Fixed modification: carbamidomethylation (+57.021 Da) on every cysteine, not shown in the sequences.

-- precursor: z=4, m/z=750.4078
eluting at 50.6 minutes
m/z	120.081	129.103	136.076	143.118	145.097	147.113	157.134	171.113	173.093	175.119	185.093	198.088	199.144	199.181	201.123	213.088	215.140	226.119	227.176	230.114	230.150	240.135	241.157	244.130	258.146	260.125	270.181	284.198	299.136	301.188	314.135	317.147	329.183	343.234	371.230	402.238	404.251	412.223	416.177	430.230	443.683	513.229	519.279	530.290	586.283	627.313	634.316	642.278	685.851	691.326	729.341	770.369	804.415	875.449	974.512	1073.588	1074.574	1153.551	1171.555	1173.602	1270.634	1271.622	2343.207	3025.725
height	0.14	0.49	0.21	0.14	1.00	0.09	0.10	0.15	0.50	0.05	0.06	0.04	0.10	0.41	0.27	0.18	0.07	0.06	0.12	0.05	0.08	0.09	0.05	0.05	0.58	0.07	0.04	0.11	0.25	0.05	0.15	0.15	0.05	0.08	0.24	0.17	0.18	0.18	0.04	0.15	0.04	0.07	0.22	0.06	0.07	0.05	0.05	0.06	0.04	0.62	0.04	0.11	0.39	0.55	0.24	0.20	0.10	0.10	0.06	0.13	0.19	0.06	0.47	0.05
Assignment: TASGIIIPDTAQEKTQTAVVVAIGDDKEK
Estimated confidence: 99%
Calculated mass: 2997.5870 Da
Precursor error: +5.0 ppm
Explained intensity: 79%
Cleavages seen: 13 of 28
Protein match: Co-chaperonin GroES (groES, A0AA87NNR8)
Protein positions: 21-49
Precursor neutral mass: 2997.602 Da
Ion assignments: 147.113 y1 | 404.251 y3 | 519.279 y4 | 691.326 y6 | 804.415 y7 | 875.449 y8 | 974.512 y9 | 1073.588 y10 | 2343.207 y22 | 173.093 b2 | 260.125 b3 | 317.147 b4 | 430.230 b5 | 129.103 y1-H2O | 258.146 y2-H2O | 299.136 b4-H2O | 412.223 b5-H2O | 145.097 a2 | 402.238 a5 | 143.118 int(GI-CO) | 171.113 int(GI) | 185.093 int(PD-CO) | 199.144 int(VV) | 199.181 int(II-CO) | 213.088 int(PD) | 227.176 int(II) | 230.114 int(TQ) | 230.150 int(KT) | 244.130 int(DK) | 270.181 int(AVV) | 284.198 int(GII) | 314.135 int(PDT) | 329.183 int(ASGI) | 371.230 int(SGII) | 416.177 int(DTAQ) | 513.229 int(PDTAQ) | 642.278 int(PDTAQE)

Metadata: Sample details: material: cell pellet. Proteolysis: trypsin. Instrument of acquisition: Q Exactive.